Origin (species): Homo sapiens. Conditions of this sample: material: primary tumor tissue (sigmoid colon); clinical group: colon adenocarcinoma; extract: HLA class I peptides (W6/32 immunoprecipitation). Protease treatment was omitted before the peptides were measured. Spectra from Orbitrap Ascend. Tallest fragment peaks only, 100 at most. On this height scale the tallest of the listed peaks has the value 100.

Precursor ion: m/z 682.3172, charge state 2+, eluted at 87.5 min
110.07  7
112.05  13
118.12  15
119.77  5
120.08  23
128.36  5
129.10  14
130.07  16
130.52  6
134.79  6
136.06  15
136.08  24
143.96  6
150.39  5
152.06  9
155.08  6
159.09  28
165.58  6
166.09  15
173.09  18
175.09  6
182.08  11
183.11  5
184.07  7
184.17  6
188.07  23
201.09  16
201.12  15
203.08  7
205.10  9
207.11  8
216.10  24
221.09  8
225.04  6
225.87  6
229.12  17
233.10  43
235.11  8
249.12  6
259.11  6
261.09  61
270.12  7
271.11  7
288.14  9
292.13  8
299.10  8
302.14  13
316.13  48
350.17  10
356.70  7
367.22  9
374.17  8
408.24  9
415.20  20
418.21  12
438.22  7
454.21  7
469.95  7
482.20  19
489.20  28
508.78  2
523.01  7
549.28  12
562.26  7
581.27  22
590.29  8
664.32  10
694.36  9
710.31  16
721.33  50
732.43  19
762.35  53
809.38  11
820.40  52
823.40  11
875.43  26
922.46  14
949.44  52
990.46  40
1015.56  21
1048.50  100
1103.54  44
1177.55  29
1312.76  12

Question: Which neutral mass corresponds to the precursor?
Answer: 1362.620 Da; that is (m/z − 1.00728) times 2.

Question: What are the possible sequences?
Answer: WEVEVGDRTSW
P(correct): 0.99
Alternative assignments: none close

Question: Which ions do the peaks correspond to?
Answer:
- 1048.50: y9
- 949.44: y8
- 820.40: y7
- 721.33: y6
- 316.13: b2
- 1177.55: y10
- 159.09: W immonium
- 415.20: b3
- 549.28: y4
- 205.10: y1
- 288.14: a2
- 292.13: y2